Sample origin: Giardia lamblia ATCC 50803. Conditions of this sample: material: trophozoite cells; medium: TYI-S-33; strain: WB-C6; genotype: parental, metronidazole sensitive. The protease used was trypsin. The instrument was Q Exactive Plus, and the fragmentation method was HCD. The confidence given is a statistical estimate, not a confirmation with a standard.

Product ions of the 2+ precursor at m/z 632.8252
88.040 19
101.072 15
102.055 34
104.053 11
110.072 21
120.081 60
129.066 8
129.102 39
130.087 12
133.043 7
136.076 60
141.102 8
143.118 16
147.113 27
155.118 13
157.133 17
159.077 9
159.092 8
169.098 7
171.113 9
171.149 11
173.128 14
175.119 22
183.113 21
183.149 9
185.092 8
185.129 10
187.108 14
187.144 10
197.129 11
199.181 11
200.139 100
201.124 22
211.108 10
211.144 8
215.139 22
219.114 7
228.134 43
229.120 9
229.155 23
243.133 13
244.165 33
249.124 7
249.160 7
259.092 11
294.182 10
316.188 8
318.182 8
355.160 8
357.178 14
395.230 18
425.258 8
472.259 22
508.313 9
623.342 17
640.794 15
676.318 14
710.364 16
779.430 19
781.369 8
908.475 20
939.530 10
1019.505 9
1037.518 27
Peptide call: NLEEGVDITFK
Estimated probability: 0.99
Modified residues: none
Calculated monoisotopic mass: 1263.6347 Da
Intensity explained: 44%
Cleavages seen: 8 of 10
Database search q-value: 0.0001
From protein: Nitroreductase Fd-NR2 (GL50803_0022677, A8BCL1)
Measured neutral mass: 1263.636 Da
Stretches of unproven order: N1-L2, G5-V6
Ion assignments: y1 at 147.11 | y2 at 294.18 | y3 at 395.23 | y4 at 508.31 | y5 at 623.34 | y7 at 779.43 | y8 at 908.48 | y9 at 1037.52 | b2 at 228.13 | b3 at 357.18 | y1-H2O at 129.10 | y1-NH3 at 130.09 | y9-H2O at 1019.51 | b2-NH3 at 211.11 | a2 at 200.14 | immonium D at 88.04 | immonium E at 102.06 | immonium F at 120.08